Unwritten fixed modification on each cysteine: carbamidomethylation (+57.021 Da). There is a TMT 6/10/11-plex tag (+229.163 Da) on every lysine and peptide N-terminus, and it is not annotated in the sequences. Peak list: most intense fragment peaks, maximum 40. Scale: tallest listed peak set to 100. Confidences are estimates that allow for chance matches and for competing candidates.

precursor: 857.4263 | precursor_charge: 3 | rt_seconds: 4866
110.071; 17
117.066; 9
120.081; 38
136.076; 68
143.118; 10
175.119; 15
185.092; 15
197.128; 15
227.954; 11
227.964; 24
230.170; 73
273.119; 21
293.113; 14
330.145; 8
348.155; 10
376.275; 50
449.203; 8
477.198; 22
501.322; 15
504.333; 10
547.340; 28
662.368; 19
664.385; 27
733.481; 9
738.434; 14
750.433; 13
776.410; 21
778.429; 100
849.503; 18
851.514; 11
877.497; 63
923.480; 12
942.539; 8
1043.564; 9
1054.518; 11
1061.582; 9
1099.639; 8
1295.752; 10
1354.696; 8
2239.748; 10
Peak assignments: 376.28 = y1 +K, 547.34 = y3 +GN, 662.37 = y4 +D, 776.41 = y5 +N, 923.48 = y6 +F, 1054.52 = y7 +M, 501.32 = b3 +TLG, 664.39 = b4 +Y, 778.43 = b5 +N, 877.50 = b6 +V, 1061.58 = b8 +PS, 1043.56 = b8-H2O, 750.43 = a5, 849.50 = a6, 185.09 = internal PS, 197.13 = internal VP, 293.11 = internal YE, 330.15 = internal PSY-H2O, 348.16 = internal PSY, 477.20 = internal PSYE, 120.08 = immonium F, 136.08 = immonium Y, 230.17 = intact tag
First choice: TLGYNVPSYEYMFNDGNK, 0.99
Theoretical neutral mass: 2569.2565 Da
Error: +0.2 ppm
Bond coverage: 11 of 17
Neutral mass: 2569.257 Da
Stretches of unproven order: T1-G3, P7-S8, Y9-Y11, G16-N17

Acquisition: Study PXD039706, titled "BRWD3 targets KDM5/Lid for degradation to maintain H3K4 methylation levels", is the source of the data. The sample is from Drosophila melanogaster. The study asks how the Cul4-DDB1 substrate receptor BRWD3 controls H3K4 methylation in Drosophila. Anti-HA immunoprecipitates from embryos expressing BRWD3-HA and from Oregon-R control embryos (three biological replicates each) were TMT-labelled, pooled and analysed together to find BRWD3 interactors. Protease for the digest: trypsin. Spectra from Orbitrap Fusion, fragmentation method HCD.